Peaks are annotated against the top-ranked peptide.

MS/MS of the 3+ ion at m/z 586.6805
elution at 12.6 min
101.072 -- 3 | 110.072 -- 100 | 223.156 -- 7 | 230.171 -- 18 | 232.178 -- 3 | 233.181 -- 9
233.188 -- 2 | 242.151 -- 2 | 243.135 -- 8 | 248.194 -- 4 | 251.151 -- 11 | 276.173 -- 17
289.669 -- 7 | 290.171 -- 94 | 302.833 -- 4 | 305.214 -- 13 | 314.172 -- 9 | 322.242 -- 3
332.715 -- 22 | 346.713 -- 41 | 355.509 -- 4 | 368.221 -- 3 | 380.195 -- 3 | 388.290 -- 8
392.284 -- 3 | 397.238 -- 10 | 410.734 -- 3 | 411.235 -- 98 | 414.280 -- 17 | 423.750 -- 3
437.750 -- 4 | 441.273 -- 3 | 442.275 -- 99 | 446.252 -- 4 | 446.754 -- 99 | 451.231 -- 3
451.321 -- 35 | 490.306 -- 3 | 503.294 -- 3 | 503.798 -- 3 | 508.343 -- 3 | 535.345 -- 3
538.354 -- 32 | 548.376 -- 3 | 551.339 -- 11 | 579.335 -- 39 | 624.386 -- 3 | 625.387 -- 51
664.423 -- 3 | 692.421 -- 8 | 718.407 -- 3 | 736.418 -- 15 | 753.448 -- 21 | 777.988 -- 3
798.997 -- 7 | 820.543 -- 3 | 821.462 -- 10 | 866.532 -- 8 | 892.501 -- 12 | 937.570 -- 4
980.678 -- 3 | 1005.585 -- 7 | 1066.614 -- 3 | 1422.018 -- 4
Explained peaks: y1 451.32 | y2 538.35 | y3 625.39 | y4 753.45 | y5 866.53 | y6 937.57 | y7 1066.61 | b1 442.28 | b2 579.34 | b2^2 290.17 | b3 692.42 | b3^2 346.71 | b4 821.46 | b4^2 411.24 | b5 892.50 | b5^2 446.75 | b6 1005.59 | b6^2 503.29 | y4-NH3 736.42 | y4-H2O^2 368.22 | b5-H2O^2 437.75 | a1 414.28 | a2 551.34 | a3 664.42 | int(HL-CO) 223.16 | int(LQ) 242.15 | int(LE) 243.14 | int(HL) 251.15 | int(LEA) 314.17 | int(HLE) 380.20 | int(HLEA) 451.23 | Imm-Q 101.07 | Imm-H 110.07 | whole tag 305.21 | b6^2 isotope 503.80
Interpretation: [TMTpro]-HHLEALQSSK[TMTpro] (prob. 99%)
Calculated mass: 1757.0081 Da
Precursor error: +6.6 ppm
Observed mass: 1757.020 Da
Residues whose order the peaks leave open: none

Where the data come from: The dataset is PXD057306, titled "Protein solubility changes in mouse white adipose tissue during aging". Organism: Mus musculus. Recorded for this sample: run type: fraction series; material: white adipose tissue; fraction: basic pH reverse phase fraction 34. Digested with trypsin. Run on Q Exactive HF, fragmented with HCD.